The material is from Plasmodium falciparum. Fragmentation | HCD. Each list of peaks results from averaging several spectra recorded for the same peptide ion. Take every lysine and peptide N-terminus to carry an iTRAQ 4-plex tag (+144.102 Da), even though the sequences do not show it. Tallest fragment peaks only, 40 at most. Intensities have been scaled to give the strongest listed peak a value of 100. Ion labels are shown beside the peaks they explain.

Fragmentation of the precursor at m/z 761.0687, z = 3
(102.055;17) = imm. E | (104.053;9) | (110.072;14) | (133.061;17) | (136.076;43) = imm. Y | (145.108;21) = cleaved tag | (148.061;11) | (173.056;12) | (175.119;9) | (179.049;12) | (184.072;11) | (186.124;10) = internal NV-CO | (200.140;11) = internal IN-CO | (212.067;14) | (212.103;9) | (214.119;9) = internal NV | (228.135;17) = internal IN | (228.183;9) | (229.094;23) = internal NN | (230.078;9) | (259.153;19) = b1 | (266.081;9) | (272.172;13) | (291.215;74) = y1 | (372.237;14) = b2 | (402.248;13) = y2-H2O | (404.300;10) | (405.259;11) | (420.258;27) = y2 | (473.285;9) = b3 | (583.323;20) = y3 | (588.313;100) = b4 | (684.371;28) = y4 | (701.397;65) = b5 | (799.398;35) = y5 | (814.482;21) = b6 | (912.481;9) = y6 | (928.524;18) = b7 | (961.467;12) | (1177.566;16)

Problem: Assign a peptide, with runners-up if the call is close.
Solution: NITDIINVNNNIDTYEK (secure)